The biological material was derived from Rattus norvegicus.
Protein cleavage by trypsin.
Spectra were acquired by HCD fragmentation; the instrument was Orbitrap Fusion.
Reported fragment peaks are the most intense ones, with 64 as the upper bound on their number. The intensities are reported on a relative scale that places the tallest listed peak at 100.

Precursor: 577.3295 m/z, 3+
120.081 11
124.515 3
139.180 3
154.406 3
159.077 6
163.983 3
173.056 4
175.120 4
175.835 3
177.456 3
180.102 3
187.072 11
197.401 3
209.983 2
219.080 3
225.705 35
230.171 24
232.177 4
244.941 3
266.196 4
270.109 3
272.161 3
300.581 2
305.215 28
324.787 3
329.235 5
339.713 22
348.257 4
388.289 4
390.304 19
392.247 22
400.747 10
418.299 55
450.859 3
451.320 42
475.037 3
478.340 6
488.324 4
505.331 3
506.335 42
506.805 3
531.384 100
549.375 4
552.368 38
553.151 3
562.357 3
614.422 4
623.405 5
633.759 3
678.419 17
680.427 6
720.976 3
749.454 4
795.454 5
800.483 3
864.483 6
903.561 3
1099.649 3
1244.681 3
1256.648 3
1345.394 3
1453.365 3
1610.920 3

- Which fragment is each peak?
  y1: 451.320
y2: 552.368
y3: 623.405
y4: 680.427
y5: 795.454
b1: 418.299
b2: 531.384
b3: 678.419
b4: 749.454
b5: 864.483
b3-CH4SO: 614.422
b5-CH4SO: 800.483
a1: 390.304
int. AD-CO: 159.077
int. DG: 173.056
int. AD: 187.072
int. M(+15.99)A: 219.080
tag ion: 305.215

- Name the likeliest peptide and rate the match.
  (+304.21)-ILM(+15.99)ADADGATK(+304.21)
Match confidence: confident
Alternative assignments: none

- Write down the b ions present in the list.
  b1, b2, b3, b4 and b5.

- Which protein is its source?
  Dolichyl-phosphate beta-glucosyltransferase (Alg5, A6JVD5), residues 159 to 169.

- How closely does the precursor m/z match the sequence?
  m/z (calc) = 577.3265; error = +5.2 ppm.